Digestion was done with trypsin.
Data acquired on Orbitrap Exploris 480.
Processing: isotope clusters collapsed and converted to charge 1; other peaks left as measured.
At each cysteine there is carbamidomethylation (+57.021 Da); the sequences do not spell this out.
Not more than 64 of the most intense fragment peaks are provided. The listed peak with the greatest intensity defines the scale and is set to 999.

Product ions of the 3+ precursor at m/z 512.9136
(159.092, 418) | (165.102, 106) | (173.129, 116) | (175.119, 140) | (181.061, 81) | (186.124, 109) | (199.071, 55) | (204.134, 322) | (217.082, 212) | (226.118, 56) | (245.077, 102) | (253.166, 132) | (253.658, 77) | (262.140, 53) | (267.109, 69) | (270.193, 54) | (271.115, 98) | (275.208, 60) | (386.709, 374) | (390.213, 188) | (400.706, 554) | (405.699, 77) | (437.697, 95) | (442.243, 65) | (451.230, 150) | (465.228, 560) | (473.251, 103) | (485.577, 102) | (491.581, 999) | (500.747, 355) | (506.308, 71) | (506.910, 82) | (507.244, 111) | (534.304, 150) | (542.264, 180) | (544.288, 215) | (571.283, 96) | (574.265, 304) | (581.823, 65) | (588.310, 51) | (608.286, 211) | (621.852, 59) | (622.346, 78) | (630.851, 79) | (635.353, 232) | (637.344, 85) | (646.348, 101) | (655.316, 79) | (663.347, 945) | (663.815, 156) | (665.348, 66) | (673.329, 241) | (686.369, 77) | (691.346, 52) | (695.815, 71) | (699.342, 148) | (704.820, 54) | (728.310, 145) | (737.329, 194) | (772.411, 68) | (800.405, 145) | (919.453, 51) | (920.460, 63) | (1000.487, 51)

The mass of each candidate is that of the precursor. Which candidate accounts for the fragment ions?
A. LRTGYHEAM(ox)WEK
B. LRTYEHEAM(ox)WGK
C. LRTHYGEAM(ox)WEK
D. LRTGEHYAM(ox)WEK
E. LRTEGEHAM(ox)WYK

B
Matched b and y fragment ions: 3 for A, 16 for B, 3 for C, 3 for D and 3 for E.

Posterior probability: 0.99
Peak annotations:
| m/z | ion |
|---|---|
| 204.134 | y2 |
| 390.213 | y3 |
| 608.286 | y5 |
| 737.329 | y6 |
| 437.697 | y7++ |
| 270.193 | b2 |
| 186.124 | b3++ |
| 534.304 | b4 |
| 663.347 | b5 |
| 800.405 | b6 |
| 400.706 | b6++ |
| 465.228 | b7++ |
| 1000.487 | b8 |
| 500.747 | b8++ |
| 574.265 | b9++ |
| 695.815 | b11++ |
| 473.251 | y4-CH4SO |
| 544.288 | y5-CH4SO |
| 673.329 | y6-CH4SO |
| 405.699 | y7-CH4SO++ |
| 253.166 | b2-NH3 |
| 506.308 | a4 |
| 635.353 | a5 |
| 772.411 | a6 |
| 491.581 | prec-CH4SO+++ |
| 506.910 | prec-H2O+++ |
| 267.109 | internal EH |
| 159.092 | immonium W |
| 507.244 | prec-H2O+++ isotope |